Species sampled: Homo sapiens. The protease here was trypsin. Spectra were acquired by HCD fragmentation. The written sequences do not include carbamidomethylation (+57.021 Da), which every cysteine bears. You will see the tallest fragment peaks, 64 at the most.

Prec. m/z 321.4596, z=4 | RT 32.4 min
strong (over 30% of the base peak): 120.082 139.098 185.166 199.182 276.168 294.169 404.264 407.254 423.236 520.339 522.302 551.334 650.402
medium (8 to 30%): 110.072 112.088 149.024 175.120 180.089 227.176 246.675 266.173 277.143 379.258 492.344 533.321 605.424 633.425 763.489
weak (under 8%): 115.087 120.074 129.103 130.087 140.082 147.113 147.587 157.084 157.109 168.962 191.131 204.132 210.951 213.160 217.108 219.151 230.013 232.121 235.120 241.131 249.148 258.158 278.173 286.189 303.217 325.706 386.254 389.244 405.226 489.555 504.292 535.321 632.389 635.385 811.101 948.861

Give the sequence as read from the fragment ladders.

The neutral mass calculated from the precursor m/z 321.4596 and charge 4+ is 1281.809 Da.

We read the y series from the C-terminus, starting from water plus a proton (19.018):
y1 147.113: +128.095 = K
y2 303.217: +156.104 = R
y3 404.264: +101.047 = T
y4 551.334: +147.070 = F
y5 650.402: +99.068 = V
y6 763.489: +113.087 = L/I
Taking the last y ion from MH+ leaves 519.33 = a gap of unknown composition

b ladder (N-terminus first), start = proton (1.007):
b2 294.169: +293.162 = perhaps H + R (order unknown)
b3 407.254: +113.085 = L/I
b4 520.339: +113.085 = L/I
b5 633.425: +113.086 = L/I

Together the steps give [293.162]LLLVFTRK, with each open stretch written as its mass. I and L are not distinguished.

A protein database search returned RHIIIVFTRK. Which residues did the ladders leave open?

293.162 = RH (calculated 293.160)
The whole peptide comes to 1281.803 Da, against 1281.809 measured.

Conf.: almost certain
Peak identities: y1 (147.113), y2 (303.217), y3 (404.264), y4 (551.334), y4++ (276.168), y5 (650.402), y5++ (325.706), y6 (763.489), b2 (294.169), b2++ (147.587), b3 (407.254), b3++ (204.132), b4 (520.339), b5 (633.425), y1-H2O (129.103), y1-NH3 (130.087), y2-NH3 (286.189), y3-H2O (386.254), y4-H2O (533.321), y5-H2O (632.389), b2-NH3 (277.143), b3-H2O (389.244), a2 (266.173), a3 (379.258), a4 (492.344), internal IV-CO (185.166), internal II-CO (199.182), internal IV (213.160), internal II (227.176), internal TR (258.158), internal FTR (405.226), Imm-H (110.072), Imm-R-NH3 (112.088), Imm-F (120.082)